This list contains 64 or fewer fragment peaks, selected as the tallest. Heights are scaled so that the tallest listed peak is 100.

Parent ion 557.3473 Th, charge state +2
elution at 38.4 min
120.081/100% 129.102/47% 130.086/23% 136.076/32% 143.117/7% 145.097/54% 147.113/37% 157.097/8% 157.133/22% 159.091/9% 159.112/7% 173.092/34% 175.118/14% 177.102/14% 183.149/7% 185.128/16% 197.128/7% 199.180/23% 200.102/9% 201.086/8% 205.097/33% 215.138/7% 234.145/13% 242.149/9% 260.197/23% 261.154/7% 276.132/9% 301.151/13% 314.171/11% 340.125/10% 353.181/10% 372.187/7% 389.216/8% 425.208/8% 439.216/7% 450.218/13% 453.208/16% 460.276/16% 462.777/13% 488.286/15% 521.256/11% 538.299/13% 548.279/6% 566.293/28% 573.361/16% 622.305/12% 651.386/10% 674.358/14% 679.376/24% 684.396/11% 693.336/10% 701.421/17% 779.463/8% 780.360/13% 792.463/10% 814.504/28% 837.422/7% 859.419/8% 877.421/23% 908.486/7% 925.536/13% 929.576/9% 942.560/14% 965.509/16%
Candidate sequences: {"ALEALKVELK": 0.90}
Modified residues: none
Calculated monoisotopic mass: 1112.6805 Da
Backbone bonds with an ion: 4 of 9
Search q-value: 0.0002
Measured neutral mass: 1112.680 Da
Order not fixed by the main ion series: A1-L2, A4-E8
Matched peaks: y1-H2O+ 129.102, y1+ 147.113, y1-NH3+ 130.086, y2+ 260.197, a2+ 157.133, b2+ 185.128, b3+ 314.171
Further peaks fit a co-eluting peptide: FGAYWVQGGK/2 at m/z 556.78, with b2+ 205.097, y3+ 261.154, b3+ 276.132, y4+ 389.216, y5+ 488.286, y6+ 674.358, y7+ 837.422

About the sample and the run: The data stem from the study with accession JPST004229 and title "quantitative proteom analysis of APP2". Material from Arabidopsis thaliana was analysed. The proteins underwent trypsin digestion. Spectra were acquired by HCD fragmentation; the instrument was Orbitrap Exploris 480.